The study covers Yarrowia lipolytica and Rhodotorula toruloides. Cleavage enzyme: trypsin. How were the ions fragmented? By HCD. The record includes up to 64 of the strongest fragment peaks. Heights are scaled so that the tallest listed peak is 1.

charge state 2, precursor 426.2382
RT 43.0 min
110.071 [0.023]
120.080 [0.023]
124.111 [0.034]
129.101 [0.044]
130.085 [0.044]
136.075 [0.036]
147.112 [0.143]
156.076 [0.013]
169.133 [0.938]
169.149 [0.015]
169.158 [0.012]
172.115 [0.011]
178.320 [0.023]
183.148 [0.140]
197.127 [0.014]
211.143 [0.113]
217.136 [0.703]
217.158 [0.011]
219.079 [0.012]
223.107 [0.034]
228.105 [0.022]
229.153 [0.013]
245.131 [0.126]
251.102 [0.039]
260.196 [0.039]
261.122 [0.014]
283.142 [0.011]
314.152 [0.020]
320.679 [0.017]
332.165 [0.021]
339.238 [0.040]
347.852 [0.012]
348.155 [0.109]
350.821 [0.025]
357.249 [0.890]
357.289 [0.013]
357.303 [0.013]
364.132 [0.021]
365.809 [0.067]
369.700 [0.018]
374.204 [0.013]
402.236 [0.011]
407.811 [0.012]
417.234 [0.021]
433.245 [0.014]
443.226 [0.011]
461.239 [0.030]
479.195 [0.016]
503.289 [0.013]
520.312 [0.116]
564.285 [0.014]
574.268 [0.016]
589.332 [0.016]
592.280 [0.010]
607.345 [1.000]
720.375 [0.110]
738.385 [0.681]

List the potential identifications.
1. LMSYPIK	high

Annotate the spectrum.
  607.345 y_5
  357.249 y_3
  217.136 a_2
  738.385 y_6
  147.112 y_1
  183.148 internal PI-CO
  245.131 b_2
  520.312 y_4
  211.143 internal PI
  720.375 y_6-H2O
  348.155 internal SYP
  130.085 y_1-NH3
  129.101 y_1-H2O
  339.238 y_3-H2O
  260.196 y_2
  251.102 internal SY
  136.075 Imm-Y
  223.107 internal SY-CO
  461.239 internal SYPI
  417.234 parent-H2O 2+
  332.165 b_3
  314.152 b_3-H2O
  369.700 y_6 2+
  589.332 y_5-H2O
  574.268 b_5-H2O
  479.195 internal MSYP
  564.285 a_5
  261.122 internal YP
  503.289 y_4-NH3
  374.204 internal YPI
  219.079 internal MS
  592.280 b_5

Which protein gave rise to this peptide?
RHTO0S20e01200g1_1 (RHTO0S_20e01200g, A0A061BLD1, Rhodotorula toruloides), residues 113 to 119 (not unique: other genes encoding it, 1).

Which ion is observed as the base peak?
You are looking at y_5 at m/z 607.345, which corresponds to the last 5 residues (SYPIK), charge 1+.